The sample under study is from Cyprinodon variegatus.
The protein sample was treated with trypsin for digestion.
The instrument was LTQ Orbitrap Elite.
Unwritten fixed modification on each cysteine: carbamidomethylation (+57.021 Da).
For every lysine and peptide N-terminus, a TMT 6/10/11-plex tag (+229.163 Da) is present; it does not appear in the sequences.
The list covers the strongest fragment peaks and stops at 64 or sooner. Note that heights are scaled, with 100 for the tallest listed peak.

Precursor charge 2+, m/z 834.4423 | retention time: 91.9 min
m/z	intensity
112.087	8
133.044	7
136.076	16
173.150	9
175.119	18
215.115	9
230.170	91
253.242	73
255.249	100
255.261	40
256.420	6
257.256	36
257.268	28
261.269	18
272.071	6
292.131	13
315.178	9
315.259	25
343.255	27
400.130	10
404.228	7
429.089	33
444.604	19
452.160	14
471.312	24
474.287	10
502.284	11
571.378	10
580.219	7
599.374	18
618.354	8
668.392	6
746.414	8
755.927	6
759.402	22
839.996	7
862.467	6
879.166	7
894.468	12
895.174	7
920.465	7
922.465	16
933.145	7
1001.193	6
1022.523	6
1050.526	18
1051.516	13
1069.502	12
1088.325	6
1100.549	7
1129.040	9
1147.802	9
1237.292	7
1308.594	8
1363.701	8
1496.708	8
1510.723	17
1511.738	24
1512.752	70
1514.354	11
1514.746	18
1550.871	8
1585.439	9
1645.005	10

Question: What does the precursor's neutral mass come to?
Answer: 1666.870 Da; that is (m/z − 1.00728) times 2.

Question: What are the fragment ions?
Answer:
intact tag	230.170
b1	343.255
a1	315.259
b2	471.312
b4	759.402
b3	599.374
y1	175.119
b6	1050.526
b5	922.465
imm. Y	136.076
int(QCY)	452.160
a5	894.468
y9	1069.502
a3	571.378
y2-NH3	215.115
imm. R-NH3	112.087
y11-NH3	1308.594
y7	746.414
y6	618.354
y4	404.228
imm. C(cam)	133.044
int(QQCY)	580.219
a6	1022.523

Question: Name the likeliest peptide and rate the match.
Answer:
  LQQCYQLTTAGR - 0.99

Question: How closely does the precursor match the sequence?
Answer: Theory gives m/z 834.4405; the error is then +2.2 ppm.

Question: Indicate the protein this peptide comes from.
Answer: Coatomer subunit alpha (A0A3Q2DRP1), residues 1008 to 1019.

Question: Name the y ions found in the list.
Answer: y1, y4, y6, y7 and y9.